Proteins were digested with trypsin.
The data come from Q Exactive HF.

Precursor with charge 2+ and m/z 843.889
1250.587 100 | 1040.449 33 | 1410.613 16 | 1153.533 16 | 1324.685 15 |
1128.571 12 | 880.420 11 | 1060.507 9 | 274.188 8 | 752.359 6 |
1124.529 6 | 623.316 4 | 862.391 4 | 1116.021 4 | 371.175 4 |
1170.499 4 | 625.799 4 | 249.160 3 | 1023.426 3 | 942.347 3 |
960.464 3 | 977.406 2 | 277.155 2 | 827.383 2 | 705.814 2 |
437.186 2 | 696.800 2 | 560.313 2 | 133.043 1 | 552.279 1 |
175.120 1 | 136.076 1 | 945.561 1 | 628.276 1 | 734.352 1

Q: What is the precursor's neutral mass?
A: Multiplying (m/z − 1.00728) by 2 gives a neutral mass of 1685.763 Da.

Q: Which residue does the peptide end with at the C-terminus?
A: Arginine, symbol R.

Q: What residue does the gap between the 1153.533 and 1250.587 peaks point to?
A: With a residue mass of 97.053, proline (P) matches the gap of 97.054.

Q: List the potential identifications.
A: LYC(cam)PLC(cam)QEAYDVR - 0.99

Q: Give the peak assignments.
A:
1250.587 → y10
1040.449 → y8
1410.613 → y11
1153.533 → y9
880.420 → y7
274.188 → y2
752.359 → y6
623.316 → y5
371.175 → internal C(cam)PL
625.799 → y10 2+
249.160 → a2
1023.426 → y8-NH3
277.155 → b2
705.814 → y11 2+
437.186 → b3
696.800 → y11-H2O 2+
133.043 → immonium C(cam)
552.279 → y4
175.120 → y1
136.076 → immonium Y
628.276 → internal PLC(cam)QE
734.352 → y6-H2O